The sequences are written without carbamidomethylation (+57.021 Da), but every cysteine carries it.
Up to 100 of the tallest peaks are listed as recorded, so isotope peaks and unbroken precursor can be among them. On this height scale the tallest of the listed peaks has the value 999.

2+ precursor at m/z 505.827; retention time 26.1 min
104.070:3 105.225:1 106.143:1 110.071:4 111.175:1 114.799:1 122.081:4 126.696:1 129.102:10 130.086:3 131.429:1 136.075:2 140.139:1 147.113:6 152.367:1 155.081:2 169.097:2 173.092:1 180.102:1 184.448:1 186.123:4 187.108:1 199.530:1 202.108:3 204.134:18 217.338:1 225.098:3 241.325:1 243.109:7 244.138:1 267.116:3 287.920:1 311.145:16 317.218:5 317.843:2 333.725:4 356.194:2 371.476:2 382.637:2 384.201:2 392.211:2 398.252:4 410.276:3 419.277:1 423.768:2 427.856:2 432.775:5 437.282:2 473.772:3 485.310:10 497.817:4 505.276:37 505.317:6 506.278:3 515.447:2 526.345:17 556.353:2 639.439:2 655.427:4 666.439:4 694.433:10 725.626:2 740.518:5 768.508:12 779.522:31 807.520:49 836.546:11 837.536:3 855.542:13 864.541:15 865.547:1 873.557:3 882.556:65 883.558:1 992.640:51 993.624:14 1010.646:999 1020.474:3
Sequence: KQRILAPGK [highly likely]
Mods: none | Theoretical neutral mass: 1009.6396 Da | Explained intensity: 82% | Backbone bonds with an ion: 4 of 8 | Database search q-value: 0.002 | From protein: Vesicular glutamate transporter 2 (SLC17A6, Q9P2U8) | Residues: 5-13 | Precursor neutral mass: 1009.639 Da
Peak identities: 129.102 y1-H2O, 130.086 y1-NH3, 147.113 y1, 186.123 y2-H2O, 187.108 y2-NH3, 204.134 y2, 423.768 b8-H2O(2+), 432.775 b8(2+), 485.310 y5, 526.345 b4, 779.522 a7, 807.520 b7, 836.546 a8, 864.541 b8, 865.547 b8 13C, 882.556 y8, 883.558 y8 13C, 1010.646 precursor
Likely interfering peptide: RLASKVISH [z=2] - 243.109 y2, 356.194 y3, 556.353 b5, 655.427 b6, 768.508 b7, 855.542 b8

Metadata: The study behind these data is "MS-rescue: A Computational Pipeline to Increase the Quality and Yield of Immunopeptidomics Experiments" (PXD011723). The sample is from Homo sapiens. Sample details: strain: Jurkat; material: cells; health: T-cell acute lymphoblastic leukemia; treatment: lysis with sodium deoxycholate; dose: 0.25% (w/v); extract: HLA class I immunoprecipitation (W6/32); fraction: pooled odd fractions. Digestion enzyme: none used. For these measurements the instrument was Orbitrap Fusion Lumos.